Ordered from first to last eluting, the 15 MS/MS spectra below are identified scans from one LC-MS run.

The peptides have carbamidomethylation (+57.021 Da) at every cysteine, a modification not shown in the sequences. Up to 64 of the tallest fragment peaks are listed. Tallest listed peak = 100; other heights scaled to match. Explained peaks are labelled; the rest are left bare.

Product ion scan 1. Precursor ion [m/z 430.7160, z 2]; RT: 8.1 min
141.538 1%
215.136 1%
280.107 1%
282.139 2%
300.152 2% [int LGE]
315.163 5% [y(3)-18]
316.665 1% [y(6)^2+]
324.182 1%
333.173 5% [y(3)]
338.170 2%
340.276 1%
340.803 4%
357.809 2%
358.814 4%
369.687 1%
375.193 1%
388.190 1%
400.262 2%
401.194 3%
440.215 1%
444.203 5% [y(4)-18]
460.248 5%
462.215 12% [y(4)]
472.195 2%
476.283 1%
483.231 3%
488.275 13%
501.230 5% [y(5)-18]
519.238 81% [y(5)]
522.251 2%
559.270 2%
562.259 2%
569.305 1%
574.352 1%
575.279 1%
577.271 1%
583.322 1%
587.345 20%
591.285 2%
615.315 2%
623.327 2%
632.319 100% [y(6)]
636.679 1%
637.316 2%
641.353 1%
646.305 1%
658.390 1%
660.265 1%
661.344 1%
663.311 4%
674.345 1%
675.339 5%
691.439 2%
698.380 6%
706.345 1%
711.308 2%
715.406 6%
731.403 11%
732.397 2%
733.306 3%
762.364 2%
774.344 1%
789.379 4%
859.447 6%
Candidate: EVLGEEGK [99%]
Explained intensity: 58%
From protein: Pyruvate kinase (PDIGIT_LOCUS9029, A0A9W4UGU4)

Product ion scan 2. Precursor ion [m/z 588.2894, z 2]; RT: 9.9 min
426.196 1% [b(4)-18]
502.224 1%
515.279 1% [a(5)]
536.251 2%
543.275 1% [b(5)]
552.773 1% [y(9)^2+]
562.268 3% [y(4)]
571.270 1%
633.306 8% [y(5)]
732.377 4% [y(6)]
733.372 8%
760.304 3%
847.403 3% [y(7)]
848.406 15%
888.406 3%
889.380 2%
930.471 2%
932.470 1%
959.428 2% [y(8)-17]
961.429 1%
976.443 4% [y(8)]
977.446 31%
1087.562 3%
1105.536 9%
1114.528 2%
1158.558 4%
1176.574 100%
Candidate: AKEDVANCLR [90%]
Explained intensity: 13%
From protein: DUF1690-domain-containing protein (PDIGIT_LOCUS12693, A0A9W4UMP8)

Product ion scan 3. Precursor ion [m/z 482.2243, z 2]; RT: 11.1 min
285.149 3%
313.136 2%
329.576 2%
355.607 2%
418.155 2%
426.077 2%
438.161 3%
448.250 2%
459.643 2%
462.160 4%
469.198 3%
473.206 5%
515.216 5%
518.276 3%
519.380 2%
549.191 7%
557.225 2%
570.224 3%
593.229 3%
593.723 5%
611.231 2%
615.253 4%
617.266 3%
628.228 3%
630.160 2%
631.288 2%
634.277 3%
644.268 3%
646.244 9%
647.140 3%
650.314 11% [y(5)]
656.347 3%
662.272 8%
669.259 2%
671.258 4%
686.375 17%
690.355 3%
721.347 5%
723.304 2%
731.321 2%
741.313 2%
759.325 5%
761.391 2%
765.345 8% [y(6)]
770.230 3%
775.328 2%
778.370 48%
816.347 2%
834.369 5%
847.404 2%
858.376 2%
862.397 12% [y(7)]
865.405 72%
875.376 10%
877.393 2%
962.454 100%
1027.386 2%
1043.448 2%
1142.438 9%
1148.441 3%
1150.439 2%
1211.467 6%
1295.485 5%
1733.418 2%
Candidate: TPDEFAQR [90%]
Explained intensity: 7%
From protein: ABC transporter domain-containing protein (PDIGIT_LOCUS3732, A0A9W4U8C4)

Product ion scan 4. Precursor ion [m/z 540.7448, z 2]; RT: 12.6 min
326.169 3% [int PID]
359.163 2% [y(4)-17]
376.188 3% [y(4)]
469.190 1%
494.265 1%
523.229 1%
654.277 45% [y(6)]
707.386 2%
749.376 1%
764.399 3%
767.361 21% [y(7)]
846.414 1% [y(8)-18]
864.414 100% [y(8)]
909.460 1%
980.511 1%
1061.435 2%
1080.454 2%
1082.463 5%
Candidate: SEPIDYSGGR [90%]
Explained intensity: 89%
From protein: Protein disulfide-isomerase (PDIGIT_LOCUS11602, A0A9W4UND8)

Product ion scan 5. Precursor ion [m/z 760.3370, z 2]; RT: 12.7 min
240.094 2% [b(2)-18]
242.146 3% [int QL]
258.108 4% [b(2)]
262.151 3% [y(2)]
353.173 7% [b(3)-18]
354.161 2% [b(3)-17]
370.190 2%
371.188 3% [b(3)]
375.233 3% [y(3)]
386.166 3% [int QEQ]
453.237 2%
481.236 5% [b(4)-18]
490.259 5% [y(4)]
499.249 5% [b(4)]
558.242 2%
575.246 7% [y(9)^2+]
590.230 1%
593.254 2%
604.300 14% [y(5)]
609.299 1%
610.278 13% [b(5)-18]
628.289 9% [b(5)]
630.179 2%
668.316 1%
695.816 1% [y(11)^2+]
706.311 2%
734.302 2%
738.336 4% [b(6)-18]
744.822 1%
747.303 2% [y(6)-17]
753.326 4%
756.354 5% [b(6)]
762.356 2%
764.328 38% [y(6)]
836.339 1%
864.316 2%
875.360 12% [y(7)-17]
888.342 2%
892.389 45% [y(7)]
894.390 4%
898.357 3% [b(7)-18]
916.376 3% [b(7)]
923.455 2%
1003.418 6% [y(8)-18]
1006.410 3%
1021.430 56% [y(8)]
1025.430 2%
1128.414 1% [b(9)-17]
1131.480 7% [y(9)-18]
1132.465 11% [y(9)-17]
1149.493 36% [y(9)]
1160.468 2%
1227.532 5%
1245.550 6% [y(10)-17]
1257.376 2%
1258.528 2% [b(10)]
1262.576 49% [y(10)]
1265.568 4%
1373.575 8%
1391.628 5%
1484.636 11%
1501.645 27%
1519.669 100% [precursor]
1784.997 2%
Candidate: EQLQEQCNDLSR [99%]
Explained intensity: 82%
From protein: Uncharacterized protein (PDIGIT_LOCUS4824, A0A9W4XNP3)

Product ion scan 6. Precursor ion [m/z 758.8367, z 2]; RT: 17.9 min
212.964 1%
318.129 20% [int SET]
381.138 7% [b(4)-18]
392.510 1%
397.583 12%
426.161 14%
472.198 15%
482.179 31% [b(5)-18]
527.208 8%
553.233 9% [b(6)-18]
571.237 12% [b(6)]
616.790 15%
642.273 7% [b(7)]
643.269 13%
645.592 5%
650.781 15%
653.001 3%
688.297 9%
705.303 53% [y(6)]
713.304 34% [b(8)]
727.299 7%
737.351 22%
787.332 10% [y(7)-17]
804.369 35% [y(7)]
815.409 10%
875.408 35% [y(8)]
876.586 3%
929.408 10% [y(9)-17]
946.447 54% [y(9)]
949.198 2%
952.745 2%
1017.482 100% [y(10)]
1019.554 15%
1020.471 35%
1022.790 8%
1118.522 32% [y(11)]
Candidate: [Gln->pyro-Glu]-QASETAAAVDDQAEK [90%]
Explained intensity: 68%
From protein: PWWP domain-containing protein (PDIGIT_LOCUS2100, A0A9W4U6I9)

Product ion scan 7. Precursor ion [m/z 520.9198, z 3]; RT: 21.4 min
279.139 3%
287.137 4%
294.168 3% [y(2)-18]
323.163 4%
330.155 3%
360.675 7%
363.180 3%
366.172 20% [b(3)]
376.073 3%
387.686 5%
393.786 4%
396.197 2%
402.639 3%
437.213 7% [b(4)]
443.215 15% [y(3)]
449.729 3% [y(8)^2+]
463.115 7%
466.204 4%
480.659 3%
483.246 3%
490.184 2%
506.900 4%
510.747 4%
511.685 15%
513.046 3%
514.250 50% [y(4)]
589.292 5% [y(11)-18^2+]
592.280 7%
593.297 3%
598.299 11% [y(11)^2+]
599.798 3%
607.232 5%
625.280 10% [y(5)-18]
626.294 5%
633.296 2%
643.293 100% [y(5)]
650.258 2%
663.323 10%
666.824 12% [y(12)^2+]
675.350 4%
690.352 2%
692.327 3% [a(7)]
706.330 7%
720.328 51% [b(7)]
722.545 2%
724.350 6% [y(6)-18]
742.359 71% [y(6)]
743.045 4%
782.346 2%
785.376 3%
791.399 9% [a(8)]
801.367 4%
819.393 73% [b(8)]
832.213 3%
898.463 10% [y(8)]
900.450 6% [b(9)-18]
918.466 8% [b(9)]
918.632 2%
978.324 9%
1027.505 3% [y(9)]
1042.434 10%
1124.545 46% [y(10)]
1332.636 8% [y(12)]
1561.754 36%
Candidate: DIHAPEGVVEAMHR [99%]
Explained intensity: 72%
From protein: Band 7 domain-containing protein (PDIGIT_LOCUS1029, A0A9W4XDM8)

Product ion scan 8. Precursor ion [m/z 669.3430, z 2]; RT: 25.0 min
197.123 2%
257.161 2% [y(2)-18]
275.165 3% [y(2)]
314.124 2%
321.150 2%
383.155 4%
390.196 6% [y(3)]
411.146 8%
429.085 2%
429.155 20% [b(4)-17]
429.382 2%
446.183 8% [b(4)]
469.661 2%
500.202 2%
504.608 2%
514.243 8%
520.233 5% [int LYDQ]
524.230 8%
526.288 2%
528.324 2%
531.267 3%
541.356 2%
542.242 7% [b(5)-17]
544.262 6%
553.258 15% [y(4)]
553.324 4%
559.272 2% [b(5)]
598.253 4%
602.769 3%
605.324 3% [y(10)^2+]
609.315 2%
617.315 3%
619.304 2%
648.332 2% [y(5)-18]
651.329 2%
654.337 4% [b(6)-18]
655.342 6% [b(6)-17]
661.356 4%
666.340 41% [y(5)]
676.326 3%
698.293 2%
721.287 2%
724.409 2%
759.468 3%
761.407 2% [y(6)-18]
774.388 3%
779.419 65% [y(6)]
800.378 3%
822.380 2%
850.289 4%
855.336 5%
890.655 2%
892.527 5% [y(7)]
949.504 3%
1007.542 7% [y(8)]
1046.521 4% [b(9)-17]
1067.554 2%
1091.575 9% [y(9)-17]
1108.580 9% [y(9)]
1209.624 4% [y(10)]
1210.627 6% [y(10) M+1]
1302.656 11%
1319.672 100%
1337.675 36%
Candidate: QTTDIILYDQK [99%]
Explained intensity: 47%
From protein: Coatomer subunit zeta (PDIGIT_LOCUS8230, A0A9W4UEV8)

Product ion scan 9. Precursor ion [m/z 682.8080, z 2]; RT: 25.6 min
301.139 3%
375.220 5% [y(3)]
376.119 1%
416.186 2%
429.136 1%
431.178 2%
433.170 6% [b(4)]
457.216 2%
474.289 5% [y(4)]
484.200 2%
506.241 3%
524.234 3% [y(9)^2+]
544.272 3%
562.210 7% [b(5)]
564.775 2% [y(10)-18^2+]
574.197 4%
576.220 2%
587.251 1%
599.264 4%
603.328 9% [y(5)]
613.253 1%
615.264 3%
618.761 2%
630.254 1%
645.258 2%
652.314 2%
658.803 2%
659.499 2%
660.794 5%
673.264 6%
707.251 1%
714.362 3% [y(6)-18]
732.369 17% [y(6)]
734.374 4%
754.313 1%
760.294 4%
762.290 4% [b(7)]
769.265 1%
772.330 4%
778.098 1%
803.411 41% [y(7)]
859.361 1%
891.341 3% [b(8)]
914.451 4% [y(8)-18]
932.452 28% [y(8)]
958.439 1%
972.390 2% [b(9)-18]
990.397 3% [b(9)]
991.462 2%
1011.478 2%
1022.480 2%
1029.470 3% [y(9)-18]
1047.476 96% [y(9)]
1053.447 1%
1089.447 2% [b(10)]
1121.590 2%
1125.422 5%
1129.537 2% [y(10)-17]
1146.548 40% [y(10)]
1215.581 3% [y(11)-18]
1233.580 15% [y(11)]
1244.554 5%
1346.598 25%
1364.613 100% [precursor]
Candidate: MSVDEAEEVVEK [99%]
Explained intensity: 77%
From protein: Hsp90 chaperone protein kinase-targeting subunit (PDIGIT_LOCUS14216, A0A9W4XRK5)

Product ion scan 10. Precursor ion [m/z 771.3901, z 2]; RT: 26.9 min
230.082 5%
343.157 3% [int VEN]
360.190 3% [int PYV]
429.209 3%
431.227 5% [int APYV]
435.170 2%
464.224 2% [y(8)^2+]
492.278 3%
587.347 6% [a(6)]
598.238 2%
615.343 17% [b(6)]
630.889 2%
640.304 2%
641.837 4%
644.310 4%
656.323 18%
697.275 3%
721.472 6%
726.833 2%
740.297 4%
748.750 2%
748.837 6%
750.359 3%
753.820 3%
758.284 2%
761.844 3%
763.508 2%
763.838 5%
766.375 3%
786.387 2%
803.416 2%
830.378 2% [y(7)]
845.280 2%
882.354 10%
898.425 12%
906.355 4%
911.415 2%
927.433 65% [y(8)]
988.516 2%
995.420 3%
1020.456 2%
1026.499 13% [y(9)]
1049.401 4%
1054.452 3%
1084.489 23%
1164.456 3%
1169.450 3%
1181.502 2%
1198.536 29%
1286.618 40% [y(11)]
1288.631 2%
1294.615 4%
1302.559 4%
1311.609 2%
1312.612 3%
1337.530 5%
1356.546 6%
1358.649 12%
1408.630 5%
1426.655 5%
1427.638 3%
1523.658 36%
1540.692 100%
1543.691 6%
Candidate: ALAPYVPPVENDEK [90%]
Explained intensity: 29%
From protein: Chitin synthase (PDIGIT_LOCUS3280, A0A9W4U8R6)

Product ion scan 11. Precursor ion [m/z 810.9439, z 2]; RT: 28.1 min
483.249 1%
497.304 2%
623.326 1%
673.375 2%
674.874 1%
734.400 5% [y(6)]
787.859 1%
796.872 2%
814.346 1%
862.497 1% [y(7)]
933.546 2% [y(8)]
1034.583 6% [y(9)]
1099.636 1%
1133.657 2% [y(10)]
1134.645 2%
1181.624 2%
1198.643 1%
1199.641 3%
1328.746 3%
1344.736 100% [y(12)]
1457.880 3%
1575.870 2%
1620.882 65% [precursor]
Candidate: YIPNVTAKPFELTK [90%]
Explained intensity: 86%
From protein: Fatty acid synthase subunit beta (PDIGIT_LOCUS13349, A0A9W4UNV6)

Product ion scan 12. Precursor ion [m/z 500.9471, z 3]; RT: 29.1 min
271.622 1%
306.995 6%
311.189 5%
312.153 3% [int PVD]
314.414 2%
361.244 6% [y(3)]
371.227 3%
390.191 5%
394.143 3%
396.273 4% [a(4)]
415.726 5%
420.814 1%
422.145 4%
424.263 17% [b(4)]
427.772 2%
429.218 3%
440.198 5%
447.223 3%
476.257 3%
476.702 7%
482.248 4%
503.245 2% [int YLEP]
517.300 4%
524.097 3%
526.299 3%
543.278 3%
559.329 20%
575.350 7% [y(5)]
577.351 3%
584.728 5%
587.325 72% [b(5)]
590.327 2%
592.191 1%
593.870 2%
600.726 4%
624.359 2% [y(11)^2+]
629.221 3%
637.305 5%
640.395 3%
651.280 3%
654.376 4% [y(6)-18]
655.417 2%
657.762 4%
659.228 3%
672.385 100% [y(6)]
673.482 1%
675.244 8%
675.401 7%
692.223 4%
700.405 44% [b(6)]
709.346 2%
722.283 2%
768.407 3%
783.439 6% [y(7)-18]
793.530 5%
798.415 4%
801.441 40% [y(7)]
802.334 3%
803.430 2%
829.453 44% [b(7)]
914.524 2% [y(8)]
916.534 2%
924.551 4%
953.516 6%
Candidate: RPGLYLEPVDLTK [99%]
Explained intensity: 66%
From protein: Pyruvate carboxylase (PDIGIT_LOCUS14674, A0A9W4UVI6)

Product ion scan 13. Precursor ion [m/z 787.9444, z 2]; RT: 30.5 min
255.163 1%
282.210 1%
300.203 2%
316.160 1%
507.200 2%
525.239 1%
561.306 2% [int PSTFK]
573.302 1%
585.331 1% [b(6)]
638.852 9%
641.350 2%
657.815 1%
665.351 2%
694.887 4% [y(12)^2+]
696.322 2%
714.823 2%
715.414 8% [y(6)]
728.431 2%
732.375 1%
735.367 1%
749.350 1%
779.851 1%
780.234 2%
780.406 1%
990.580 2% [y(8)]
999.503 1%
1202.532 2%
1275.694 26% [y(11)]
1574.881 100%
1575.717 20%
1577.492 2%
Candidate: SVLPSTFKPPQVFK [90%]
Explained intensity: 21%
From protein: Dolichyl-diphosphooligosaccharide--protein glycosyltransferase subunit 1 (PDIGIT_LOCUS8393, A0A9W4XKU4)

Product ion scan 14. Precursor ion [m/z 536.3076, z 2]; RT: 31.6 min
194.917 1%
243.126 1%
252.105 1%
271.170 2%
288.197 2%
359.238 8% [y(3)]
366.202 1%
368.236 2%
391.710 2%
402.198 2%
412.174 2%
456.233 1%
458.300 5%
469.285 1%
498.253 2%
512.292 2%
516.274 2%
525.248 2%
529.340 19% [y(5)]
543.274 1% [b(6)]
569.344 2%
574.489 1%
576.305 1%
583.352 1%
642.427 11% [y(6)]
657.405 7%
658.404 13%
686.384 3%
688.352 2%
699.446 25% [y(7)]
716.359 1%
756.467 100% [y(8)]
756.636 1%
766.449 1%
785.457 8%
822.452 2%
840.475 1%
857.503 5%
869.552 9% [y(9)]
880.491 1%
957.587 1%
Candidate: DSLGGLAVAIR [99%]
Explained intensity: 68%
From protein: ABC transporter domain-containing protein (PDIGIT_LOCUS12746, A0A9W4UP63)

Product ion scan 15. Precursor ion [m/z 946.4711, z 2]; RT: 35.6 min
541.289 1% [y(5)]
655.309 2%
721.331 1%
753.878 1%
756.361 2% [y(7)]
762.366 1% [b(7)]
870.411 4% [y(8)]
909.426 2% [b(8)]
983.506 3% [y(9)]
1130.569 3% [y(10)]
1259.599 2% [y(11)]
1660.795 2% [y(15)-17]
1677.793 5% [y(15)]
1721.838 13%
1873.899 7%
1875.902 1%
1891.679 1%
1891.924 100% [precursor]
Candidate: TIGDFVEFLNTNAGTHR [90%]
Explained intensity: 83%
From protein: protein disulfide-isomerase (PDIGIT_LOCUS14440, A0A9W4UUL9)

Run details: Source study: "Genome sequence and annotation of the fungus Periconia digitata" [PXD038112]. Organism(s): Periconia digitata. Sample conditions: strain: Y3 (CNCM I-4278); material: mycelium. enzyme=trypsin. Spectrometer: timsTOF Pro.